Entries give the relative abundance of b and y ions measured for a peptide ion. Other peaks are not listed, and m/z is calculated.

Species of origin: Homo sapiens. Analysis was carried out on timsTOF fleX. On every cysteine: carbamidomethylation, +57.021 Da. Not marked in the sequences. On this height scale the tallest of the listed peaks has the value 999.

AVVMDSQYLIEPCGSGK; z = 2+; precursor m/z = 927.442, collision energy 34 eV
270.181	773	b3
348.188	443	y4
401.222	921	b4
603.281	999	b6
605.271	634	y6
731.339	460	b7
734.314	591	y7
847.398	747	y8
894.403	513	b8
960.482	417	y9
1007.487	513	b9
1120.571	504	b10
1123.545	513	y10
1249.613	200	b11
1338.636	252	y12

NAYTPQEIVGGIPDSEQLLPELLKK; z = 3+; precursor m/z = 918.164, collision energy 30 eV
349.151	428	b3
450.198	790	b4
727.471	447	y6
755.430	971	y13++
840.483	609	y15++
868.993	828	y16++
917.436	999	b8
918.527	514	y17++
1016.505	523	b9
1130.548	190	b11
1152.146	428	y21++
1202.670	761	y22++
1284.202	942	y23++

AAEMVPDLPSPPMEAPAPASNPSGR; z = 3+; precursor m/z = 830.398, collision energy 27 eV
393.199	222	y8++
403.165	263	b4
416.225	199	y4
477.244	319	y10++
502.233	999	b5
512.762	319	y11++
617.300	199	y6
688.337	158	y7
739.856	387	y15++
783.372	285	y16++
785.390	297	y8
827.397	304	b8
831.899	300	y17++
856.427	240	y9
888.441	218	y18++
924.450	169	b9
945.954	192	y19++
953.480	319	y10
994.481	214	y20++
1011.482	143	b10
1024.517	180	y11
1044.015	229	y21++
1108.534	139	b11
1536.707	259	b15

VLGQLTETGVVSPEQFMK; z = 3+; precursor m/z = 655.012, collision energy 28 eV
390.191	787	y6++
398.240	457	b4
433.707	796	y7++
483.242	754	y8++
511.324	533	b5
612.372	517	b6
682.323	229	y5
726.856	999	y13++
741.414	93	b7
779.376	635	y6
783.398	347	y14++
842.462	466	b8
866.408	525	y7
899.483	364	b9
965.476	364	y8
998.552	449	b10
1064.544	533	y9
1097.620	415	b11
1184.652	584	b12

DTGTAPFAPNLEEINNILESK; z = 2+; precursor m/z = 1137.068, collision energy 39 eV
363.187	739	y3
543.241	999	b6
761.346	712	b8
817.441	588	y7
1188.611	671	y10
1214.569	506	b12

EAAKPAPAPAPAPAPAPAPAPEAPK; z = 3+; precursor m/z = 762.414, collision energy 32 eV
315.203	323	y3
355.198	340	y7++
400.219	393	b4
439.243	349	y9++
452.748	275	b10++
501.274	423	b11++
523.287	999	y11++
536.793	331	b12++
541.298	331	y5
585.319	375	b13++
607.332	327	y13++
612.335	266	y6
620.838	650	b14++
665.362	371	b7
669.364	345	b15++
691.377	986	y15++
704.883	314	b16++
709.388	598	y7
736.399	262	b8
775.422	249	y17++
780.425	113	y8
810.941	497	y18++
877.478	528	y9
904.489	659	b10
948.515	170	y10
986.020	253	b22++
1045.568	331	y11
1072.579	515	b12
1116.605	231	y12
1213.658	188	y13
1240.668	205	b14
1408.758	166	b16
1452.785	140	y16

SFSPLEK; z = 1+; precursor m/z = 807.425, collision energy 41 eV
276.155	999	y2
419.193	269	b4
486.292	986	y4
532.277	397	b5
573.324	692	y5
661.319	461	b6
720.393	743	y6

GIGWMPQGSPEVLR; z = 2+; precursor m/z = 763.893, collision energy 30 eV
414.214	390	b4
545.254	311	b5
613.367	233	y5
642.307	147	b6
700.399	192	y6
757.420	215	y7
770.365	154	b7
827.387	123	b8
885.479	322	y8
914.419	168	b9
982.532	999	y9
1113.572	352	y10
1239.583	209	b12
1352.667	113	b13

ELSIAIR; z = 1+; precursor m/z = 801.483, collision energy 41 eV
330.166	820	b3
359.240	844	y3
443.250	892	b4
514.287	999	b5
627.371	951	b6
672.440	714	y6

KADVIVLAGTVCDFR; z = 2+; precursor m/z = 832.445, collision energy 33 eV
322.187	619	y2
414.235	571	b4
437.214	970	y3
527.319	856	b5
597.245	380	y4
626.387	295	b6
739.471	219	b7
810.508	999	b8
854.383	942	y7
925.420	504	y8
968.578	190	b10
1038.504	599	y9
1137.572	666	y10
1250.656	457	y11